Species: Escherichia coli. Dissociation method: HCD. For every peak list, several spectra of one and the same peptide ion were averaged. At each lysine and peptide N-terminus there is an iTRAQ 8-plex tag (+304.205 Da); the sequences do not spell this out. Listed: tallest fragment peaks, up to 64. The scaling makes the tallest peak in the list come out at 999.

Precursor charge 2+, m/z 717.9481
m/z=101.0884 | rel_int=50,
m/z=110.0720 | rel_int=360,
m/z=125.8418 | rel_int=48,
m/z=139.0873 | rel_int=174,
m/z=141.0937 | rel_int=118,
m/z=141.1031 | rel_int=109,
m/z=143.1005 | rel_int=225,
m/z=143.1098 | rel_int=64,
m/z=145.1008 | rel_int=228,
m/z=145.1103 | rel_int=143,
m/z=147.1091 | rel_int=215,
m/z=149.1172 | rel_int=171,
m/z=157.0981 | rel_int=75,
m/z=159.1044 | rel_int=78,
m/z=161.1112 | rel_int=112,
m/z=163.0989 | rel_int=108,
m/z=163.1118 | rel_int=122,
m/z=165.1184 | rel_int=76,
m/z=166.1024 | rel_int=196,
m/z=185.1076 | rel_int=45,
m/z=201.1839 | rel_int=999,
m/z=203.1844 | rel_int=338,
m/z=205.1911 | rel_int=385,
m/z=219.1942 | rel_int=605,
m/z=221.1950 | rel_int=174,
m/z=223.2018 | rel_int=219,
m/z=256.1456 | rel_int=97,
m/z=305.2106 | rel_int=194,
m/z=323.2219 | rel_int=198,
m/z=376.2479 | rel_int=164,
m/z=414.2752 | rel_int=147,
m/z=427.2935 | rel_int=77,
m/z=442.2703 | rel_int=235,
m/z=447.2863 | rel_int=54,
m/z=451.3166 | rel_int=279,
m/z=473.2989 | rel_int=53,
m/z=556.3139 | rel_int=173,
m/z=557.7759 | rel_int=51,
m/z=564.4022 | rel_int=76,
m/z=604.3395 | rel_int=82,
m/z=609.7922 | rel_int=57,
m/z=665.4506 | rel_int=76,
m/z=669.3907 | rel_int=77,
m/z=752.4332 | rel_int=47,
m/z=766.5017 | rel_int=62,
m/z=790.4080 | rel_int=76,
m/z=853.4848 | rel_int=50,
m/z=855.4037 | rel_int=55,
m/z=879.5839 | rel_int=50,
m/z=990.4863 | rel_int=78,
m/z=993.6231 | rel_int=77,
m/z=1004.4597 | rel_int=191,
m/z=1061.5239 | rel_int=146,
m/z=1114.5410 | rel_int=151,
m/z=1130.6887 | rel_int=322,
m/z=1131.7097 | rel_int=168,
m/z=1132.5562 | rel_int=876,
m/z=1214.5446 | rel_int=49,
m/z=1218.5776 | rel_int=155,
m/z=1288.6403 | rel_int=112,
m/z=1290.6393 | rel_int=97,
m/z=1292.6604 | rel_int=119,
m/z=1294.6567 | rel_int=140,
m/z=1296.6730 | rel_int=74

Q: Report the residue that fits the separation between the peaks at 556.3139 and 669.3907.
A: Observed 113.0768, residue mass 113.0841, matched to leucine or isoleucine (L/I).

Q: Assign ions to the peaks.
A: 451.3166: y1 +K | 564.4022: y2 +L | 665.4506: y3 +T | 766.5017: y4 +T | 879.5839: y5 +L | 993.6231: y6 +N | 442.2703: b1 +H | 556.3139: b2 +N | 669.3907: b3 +L | 752.4332: b4-H2O | 853.4848: b5-H2O | 414.2752: a1 | 110.0720: H immonium | 305.2106: intact tag

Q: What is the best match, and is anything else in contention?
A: HNLTTLK (confident)

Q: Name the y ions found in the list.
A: y1, y2, y3, y4, y5 and y6.